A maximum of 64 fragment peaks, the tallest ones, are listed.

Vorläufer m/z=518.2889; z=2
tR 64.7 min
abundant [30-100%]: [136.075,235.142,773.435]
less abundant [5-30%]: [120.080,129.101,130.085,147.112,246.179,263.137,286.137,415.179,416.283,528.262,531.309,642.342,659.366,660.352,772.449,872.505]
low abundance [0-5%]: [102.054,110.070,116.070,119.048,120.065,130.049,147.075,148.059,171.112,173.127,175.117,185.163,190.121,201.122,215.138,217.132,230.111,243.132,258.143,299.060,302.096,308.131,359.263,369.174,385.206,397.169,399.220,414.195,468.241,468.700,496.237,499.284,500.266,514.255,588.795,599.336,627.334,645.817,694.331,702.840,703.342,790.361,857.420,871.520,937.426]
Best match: YVIQ[Deamidated]DGLVK
Probability: 98%
Mods: deamidation on Q4; Error: -1.5 ppm; Share of listed intensity explained: 70%; Cleavages seen: 8 of 8; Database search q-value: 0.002; Residues whose order the peaks leave open: none
Matched peaks:
- y1, 147.112
- y2, 246.179
- y3, 359.263
- y4, 416.283
- y5, 531.309
- y6, 660.352
- y7, 773.435
- y8, 872.505
- b2, 263.137
- y1-18, 129.101
- y1-17, 130.085
- y6-18, 642.342
- a2, 235.142
- internal GL, 171.112
- internal IQ[Deamidated]-28, 215.138
- internal IQ[Deamidated], 243.132
- internal DGL, 286.137
- internal Q[Deamidated]DG, 302.096
- internal DGLV, 385.206
- internal IQ[Deamidated]DG, 415.179
- immonium Y, 136.075

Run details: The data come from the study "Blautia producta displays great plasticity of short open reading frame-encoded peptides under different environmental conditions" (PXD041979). The material is from Blautia producta ATCC 27340 = DSM 2950. Recorded for this sample: strain: DSM 2950; genome: CP039126; material: cells; time: exponential phase; medium: YCFA; extract: low-molecular-weight fraction, basic depletion (ACN/TEAB). Digest: trypsin. Peptides were fragmented with HCD.